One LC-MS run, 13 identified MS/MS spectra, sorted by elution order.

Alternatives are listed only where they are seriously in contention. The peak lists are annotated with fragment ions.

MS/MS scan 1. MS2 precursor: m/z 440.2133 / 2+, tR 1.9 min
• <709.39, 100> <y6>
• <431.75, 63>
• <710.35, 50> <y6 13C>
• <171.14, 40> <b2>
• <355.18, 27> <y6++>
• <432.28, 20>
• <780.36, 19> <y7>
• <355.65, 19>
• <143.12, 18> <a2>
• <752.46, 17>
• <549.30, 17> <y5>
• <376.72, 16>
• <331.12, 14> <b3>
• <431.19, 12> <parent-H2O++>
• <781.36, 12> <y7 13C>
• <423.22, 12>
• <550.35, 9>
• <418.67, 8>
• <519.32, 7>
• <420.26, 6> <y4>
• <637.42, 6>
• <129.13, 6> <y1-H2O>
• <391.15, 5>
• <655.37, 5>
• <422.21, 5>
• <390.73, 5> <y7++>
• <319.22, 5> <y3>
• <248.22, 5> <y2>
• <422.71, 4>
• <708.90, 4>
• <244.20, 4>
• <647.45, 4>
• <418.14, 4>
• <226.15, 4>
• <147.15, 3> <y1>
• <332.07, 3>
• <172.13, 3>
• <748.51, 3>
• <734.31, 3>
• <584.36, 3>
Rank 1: VAC[Carbamidomethyl]ETATK
Reliability: very strong, 99%
Precursor mass error: -5.4 ppm | Intensity explained: 60% | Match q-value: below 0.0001

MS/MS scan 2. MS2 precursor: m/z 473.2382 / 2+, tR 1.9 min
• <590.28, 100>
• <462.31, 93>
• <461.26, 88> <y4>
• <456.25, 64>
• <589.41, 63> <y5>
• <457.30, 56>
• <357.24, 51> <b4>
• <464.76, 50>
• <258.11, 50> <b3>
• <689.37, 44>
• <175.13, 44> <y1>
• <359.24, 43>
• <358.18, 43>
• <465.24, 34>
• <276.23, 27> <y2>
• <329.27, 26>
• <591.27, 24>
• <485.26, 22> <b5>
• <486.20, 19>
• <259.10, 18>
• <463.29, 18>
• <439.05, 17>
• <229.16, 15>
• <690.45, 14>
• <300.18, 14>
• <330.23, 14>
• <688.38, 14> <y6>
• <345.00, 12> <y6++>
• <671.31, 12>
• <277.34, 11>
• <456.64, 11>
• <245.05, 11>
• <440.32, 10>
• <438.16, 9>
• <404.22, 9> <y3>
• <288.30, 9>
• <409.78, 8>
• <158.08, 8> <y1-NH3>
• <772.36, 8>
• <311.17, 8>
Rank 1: AGEVQGQTR
Reliability: very strong, 99%
Precursor mass error: -6.0 ppm | Intensity explained: 32% | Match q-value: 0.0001

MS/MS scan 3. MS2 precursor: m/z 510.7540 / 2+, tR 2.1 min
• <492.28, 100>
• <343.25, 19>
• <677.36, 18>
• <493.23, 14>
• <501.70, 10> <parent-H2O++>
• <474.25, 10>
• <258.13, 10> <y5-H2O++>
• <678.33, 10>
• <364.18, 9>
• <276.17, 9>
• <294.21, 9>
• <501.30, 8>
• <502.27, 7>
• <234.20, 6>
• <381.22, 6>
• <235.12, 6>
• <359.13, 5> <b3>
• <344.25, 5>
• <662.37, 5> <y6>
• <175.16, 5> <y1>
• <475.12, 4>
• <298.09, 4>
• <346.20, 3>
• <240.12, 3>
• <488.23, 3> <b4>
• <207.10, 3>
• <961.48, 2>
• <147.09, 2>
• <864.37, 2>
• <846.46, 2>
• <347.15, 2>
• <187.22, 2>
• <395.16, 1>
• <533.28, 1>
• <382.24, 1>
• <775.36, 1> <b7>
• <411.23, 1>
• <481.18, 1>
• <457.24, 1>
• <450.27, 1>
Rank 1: RSDETVSAR
Reliability: strong, 90%
Precursor mass error: -6.0 ppm | Intensity explained: 13% | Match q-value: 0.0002

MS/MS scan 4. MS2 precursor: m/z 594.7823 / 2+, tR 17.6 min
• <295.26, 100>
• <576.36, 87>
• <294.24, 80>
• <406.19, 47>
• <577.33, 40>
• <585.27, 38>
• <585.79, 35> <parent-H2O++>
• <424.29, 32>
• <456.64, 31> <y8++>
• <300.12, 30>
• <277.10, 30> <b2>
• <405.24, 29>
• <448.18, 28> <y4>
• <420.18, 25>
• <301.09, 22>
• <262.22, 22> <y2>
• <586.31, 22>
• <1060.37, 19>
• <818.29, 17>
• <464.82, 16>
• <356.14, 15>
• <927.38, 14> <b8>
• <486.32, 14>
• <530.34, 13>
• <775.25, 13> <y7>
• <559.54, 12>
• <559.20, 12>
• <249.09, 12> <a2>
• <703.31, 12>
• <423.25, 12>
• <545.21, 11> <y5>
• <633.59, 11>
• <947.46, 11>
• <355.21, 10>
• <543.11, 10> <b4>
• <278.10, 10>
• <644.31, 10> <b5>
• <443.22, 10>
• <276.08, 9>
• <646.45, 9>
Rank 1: YIHETPADSR
Reliability: very strong, 99%
Precursor mass error: -5.9 ppm | Intensity explained: 22% | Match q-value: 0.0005

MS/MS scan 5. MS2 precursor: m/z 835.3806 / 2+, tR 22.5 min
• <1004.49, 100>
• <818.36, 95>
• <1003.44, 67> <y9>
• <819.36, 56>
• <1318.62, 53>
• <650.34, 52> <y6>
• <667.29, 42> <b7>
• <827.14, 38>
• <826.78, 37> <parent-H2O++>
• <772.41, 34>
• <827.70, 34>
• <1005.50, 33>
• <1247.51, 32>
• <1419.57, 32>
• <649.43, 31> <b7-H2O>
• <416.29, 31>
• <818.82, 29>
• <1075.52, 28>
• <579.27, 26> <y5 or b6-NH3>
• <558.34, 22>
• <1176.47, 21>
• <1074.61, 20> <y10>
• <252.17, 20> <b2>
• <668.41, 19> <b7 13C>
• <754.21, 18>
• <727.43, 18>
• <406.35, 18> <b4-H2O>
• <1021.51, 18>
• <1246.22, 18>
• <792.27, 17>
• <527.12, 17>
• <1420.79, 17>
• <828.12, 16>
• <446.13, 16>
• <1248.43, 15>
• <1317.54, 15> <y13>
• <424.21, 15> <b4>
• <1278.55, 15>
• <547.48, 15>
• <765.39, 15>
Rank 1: NHTAATAPQQAGEDMK
Reliability: strong, 90%
Precursor mass error: -3.6 ppm | Intensity explained: 30% | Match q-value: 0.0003

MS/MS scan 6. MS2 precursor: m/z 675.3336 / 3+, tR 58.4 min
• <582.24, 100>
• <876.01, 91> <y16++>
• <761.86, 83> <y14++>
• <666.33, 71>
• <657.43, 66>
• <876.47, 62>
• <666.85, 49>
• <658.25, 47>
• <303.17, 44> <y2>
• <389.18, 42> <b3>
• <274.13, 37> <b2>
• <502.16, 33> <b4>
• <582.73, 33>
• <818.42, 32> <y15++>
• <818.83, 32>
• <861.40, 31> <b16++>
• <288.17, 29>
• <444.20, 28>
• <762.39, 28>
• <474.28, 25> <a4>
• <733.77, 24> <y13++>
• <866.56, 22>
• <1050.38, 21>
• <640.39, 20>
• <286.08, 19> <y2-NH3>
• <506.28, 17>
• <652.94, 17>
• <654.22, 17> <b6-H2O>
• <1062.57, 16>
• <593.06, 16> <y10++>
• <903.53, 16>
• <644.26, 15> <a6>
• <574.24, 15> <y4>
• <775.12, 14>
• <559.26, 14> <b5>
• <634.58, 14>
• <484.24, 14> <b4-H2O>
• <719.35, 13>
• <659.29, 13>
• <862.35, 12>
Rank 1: LC[Carbamidomethyl]DIGLPATSIHGDRDQR
Reliability: strong, 90%
Precursor mass error: -5.7 ppm | Intensity explained: 43% | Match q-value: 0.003

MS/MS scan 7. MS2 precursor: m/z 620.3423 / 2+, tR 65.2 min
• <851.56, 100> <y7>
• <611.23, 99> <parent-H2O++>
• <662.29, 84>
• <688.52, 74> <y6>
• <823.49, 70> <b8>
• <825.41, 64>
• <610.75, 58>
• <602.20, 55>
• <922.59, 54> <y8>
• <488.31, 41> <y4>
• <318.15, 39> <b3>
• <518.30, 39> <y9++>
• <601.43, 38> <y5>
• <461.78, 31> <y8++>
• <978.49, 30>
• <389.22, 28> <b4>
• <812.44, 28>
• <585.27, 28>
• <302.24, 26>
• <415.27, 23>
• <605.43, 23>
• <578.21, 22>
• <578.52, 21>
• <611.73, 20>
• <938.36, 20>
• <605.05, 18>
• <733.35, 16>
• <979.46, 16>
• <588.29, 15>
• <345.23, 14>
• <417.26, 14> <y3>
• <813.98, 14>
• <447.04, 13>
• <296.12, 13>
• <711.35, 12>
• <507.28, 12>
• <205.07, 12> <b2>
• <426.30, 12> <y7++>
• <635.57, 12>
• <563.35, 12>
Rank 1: GFLAYSLANKR
Reliability: very strong, 99%
Precursor mass error: -5.7 ppm | Intensity explained: 49% | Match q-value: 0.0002

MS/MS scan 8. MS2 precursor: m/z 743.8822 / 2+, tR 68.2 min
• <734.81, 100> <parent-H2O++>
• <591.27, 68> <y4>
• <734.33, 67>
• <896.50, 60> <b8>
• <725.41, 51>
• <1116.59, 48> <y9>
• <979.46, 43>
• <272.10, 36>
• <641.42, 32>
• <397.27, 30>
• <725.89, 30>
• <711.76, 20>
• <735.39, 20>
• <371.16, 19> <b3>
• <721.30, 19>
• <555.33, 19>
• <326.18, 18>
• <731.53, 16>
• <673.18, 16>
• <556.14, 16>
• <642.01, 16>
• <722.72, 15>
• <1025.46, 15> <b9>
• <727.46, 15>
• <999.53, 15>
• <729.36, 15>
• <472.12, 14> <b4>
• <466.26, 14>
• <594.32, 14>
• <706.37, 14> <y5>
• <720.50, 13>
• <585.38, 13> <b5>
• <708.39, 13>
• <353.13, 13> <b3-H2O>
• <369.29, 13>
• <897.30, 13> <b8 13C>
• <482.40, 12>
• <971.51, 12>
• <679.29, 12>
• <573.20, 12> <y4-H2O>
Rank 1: RVDTLPVDETWR
Reliability: very strong, 99%
Precursor mass error: -5.2 ppm | Intensity explained: 39% | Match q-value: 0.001

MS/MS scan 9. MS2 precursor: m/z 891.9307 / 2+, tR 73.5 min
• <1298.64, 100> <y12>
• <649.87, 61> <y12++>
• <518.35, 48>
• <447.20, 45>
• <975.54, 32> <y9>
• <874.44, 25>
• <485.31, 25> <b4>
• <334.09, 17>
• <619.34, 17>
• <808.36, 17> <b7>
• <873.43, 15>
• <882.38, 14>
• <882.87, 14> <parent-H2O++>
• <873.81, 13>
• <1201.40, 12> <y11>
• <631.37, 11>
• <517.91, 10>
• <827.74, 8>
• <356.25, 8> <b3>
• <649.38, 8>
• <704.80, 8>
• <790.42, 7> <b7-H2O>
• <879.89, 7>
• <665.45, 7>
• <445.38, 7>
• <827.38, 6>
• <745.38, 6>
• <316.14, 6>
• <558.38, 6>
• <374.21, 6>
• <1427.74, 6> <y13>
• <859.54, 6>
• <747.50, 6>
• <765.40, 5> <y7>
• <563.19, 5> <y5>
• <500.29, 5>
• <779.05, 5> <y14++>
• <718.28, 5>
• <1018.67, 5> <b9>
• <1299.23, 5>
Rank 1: LLEEPPEPLSDDATEK
Reliability: strong, 90%
Precursor mass error: -5.7 ppm | Intensity explained: 49% | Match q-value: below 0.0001

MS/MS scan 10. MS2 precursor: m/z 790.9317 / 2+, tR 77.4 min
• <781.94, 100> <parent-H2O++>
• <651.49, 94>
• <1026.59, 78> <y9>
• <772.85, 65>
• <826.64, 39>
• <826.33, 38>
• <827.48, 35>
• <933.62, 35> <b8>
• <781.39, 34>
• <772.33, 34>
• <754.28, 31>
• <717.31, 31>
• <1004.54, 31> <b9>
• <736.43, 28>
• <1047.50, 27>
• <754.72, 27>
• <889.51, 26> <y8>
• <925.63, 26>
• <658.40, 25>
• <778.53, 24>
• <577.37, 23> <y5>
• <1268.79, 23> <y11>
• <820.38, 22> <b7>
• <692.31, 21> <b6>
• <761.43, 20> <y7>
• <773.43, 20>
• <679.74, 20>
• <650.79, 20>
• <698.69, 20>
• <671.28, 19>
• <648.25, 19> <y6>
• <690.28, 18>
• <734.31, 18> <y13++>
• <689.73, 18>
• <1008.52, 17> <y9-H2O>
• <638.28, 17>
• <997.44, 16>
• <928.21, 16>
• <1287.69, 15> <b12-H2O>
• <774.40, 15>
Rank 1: LAQELHQLATSIEK
Reliability: very strong, 99%
Precursor mass error: -5.1 ppm | Intensity explained: 37% | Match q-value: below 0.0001

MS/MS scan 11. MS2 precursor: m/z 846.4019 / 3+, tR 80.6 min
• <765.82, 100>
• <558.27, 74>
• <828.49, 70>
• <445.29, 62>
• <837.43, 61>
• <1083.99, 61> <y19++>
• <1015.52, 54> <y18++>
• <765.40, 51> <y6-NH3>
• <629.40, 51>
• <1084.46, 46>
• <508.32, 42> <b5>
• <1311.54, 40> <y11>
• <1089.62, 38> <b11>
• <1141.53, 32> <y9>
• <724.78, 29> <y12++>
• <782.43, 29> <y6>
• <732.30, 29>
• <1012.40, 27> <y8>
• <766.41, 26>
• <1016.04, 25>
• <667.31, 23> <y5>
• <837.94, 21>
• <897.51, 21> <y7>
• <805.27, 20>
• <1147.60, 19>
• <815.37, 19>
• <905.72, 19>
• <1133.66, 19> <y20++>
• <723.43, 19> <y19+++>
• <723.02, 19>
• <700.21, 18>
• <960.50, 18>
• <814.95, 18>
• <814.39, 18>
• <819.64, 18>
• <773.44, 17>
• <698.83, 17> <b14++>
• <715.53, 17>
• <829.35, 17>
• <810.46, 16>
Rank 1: AAEVHGLQVLAHGIEDDDNNYTR
Reliability: very strong, 99%
Precursor mass error: -4.1 ppm | Intensity explained: 38% | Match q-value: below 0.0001

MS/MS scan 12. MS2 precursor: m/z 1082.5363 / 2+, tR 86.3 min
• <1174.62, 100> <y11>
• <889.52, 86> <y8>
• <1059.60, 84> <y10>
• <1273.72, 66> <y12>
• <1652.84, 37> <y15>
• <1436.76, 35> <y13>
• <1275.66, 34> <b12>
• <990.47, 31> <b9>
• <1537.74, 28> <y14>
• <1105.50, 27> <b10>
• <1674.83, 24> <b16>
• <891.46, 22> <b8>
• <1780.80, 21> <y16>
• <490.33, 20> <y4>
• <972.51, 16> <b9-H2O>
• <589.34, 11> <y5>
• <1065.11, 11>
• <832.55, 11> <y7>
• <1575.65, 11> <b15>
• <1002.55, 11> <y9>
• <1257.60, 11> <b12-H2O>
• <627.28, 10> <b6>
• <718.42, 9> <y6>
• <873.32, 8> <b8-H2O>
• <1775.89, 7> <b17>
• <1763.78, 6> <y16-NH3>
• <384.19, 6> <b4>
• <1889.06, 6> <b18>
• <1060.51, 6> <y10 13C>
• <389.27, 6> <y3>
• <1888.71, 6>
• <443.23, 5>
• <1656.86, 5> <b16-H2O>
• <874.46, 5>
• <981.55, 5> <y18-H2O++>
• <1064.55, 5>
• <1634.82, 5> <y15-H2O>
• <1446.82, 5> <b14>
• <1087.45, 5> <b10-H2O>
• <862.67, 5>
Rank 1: LAAQQDTYVDGLGNEVTLEK
Reliability: very strong, 99%
Precursor mass error: -5.3 ppm | Intensity explained: 95% | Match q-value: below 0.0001

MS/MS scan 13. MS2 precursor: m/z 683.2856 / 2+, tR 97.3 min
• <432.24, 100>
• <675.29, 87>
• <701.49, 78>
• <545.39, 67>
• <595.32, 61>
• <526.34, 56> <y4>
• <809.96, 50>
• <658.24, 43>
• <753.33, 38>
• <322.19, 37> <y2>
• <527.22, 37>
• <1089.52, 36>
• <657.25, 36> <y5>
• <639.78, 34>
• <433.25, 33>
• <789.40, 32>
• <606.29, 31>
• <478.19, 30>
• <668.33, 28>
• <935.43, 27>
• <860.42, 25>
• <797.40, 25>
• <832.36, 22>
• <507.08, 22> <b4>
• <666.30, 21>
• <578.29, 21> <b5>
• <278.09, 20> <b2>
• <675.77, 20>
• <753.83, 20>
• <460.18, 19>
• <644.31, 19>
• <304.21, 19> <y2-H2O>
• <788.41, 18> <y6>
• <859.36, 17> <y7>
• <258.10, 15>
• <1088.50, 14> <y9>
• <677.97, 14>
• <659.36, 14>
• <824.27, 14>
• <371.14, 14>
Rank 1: YNNDAMMGFFR
Reliability: strong, 90%
Precursor mass error: -5.5 ppm | Intensity explained: 20% | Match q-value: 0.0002

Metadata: Sample species: Prymnesium parvum. Conditions of this sample: strain: 12B1; material: lyophilized cell pellet; extract: tryptic peptides (urea/SDS lysate). The proteins were cleaved with trypsin. Fragmentation by CID; spectra measured on Orbitrap Fusion. MS2 resolution: low (0.5 m/z tolerance).